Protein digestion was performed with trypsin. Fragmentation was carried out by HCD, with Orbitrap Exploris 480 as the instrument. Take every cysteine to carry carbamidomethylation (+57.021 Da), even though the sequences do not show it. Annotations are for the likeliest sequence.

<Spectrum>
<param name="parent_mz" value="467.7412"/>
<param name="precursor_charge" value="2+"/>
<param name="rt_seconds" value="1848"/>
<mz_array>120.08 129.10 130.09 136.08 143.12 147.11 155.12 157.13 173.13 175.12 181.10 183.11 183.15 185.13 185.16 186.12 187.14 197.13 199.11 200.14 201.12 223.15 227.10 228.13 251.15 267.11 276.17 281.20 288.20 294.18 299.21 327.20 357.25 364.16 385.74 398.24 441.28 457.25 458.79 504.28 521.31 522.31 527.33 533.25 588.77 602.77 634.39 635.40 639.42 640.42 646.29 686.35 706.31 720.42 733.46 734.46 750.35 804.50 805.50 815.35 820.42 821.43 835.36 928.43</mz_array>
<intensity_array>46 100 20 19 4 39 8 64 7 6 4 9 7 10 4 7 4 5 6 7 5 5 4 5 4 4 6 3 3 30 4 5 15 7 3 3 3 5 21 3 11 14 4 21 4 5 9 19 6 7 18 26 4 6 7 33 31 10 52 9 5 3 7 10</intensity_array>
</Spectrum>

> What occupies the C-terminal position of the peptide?
K = lysine.

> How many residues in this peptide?
8 amino acid residues.

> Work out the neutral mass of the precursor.
(m/z − 1.00728) × 2 = 933.468 Da.

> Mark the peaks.
129.10 [y1-H2O], 130.09 [y1-NH3], 147.11 [y1], 157.13 [a2], 185.13 [b2], 357.25 [y3], 504.28 [y4], 686.35 [y6-CH4SO], 750.35 [y6]

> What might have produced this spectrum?
AIDMM(ox)PLK
ID confidence: 90%
Alternatives: AIDM(ox)MPLK (prob. 5%)
The site of the modification is ambiguous.

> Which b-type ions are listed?
b2.

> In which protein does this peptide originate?
Mitotic checkpoint serine/threonine-protein kinase bub-1 (bub-1, Q21776), residues 851 to 858.